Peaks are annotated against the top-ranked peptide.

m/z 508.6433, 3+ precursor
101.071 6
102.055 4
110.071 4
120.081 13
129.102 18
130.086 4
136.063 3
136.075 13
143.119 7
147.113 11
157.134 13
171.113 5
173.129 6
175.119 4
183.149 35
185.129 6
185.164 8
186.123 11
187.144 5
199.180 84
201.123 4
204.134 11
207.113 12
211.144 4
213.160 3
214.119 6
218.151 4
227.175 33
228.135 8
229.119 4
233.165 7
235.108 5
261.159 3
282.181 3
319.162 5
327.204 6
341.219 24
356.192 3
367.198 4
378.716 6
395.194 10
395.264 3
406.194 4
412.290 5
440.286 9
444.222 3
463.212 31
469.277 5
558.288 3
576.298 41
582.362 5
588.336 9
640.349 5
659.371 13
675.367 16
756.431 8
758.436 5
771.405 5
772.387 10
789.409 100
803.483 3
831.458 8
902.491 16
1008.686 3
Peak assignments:
101.071 Q immonium
129.102 y1-18
130.086 y1-17
147.113 y1
201.123 y2-17
218.151 y2
228.135 b2
356.192 b3
469.277 b4
582.362 b5
588.336 y6
659.371 y7
758.436 y8
Assignment: INQILLAVADAALAK
Probability: 90%
Monoisotopic mass: 1522.9083 Da | Mass error: -0.1 ppm | Intensity explained: 13% | Cleavages seen: 9 of 14 | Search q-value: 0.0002 | Measured neutral mass: 1522.908 Da | Residues whose order the peaks leave open: I1-N2, L6-A7, D10-L13
Probably mixed in: IINVLGSDGK, 2+, precursor 508.29. Ions: y2 204.134, b2 227.175, y3 319.162, b3 341.219, y4 406.194, b4 440.286, y5 463.212, y6 576.298, y7 675.367, y8 789.409, y9 902.491

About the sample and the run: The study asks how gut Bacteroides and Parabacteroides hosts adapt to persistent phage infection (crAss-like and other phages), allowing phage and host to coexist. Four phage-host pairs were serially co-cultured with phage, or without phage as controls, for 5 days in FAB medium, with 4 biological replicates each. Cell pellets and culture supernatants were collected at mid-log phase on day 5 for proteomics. Protease used: trypsin. Recorded with HCD fragmentation (instrument: Orbitrap Exploris 480).